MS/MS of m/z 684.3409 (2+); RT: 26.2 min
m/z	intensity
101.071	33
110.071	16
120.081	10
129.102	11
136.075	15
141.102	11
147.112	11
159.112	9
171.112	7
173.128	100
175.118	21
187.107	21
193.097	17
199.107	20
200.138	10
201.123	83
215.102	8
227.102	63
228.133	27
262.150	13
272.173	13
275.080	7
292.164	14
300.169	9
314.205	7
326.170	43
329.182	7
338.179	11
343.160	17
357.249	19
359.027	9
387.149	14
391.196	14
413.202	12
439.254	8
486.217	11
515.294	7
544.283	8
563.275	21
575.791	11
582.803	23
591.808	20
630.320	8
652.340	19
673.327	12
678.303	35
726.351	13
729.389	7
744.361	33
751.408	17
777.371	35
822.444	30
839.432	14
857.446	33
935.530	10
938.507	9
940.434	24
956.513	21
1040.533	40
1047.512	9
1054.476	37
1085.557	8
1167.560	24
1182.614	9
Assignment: SANC(+57.02)LAVSVQYR, fairly high
Modifications: carbamidomethylation on C4; Calculated mass: 1366.6663 Da; Precursor mass error: +0.7 ppm; Explained intensity: 13%; Bond coverage: 6 of 11
Peak labels: 101.071 is Q immonium | 822.444 is y7 | 175.118 is y1 | 652.340 is y5 | 751.408 is y6 | 136.075 is Y immonium | 338.179 is y2 | 935.530 is y8

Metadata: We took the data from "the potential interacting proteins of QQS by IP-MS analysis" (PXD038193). In terms of species, the sample is from Arabidopsis thaliana. Conditions of this sample: material: anthers; time: flower stage 12-15; genotype: wild type; extract: anti-FLAG immunoprecipitation. Peptides were produced with trypsin as the protease. The measurements used LTQ as the mass spectrometer and HCD for fragmentation.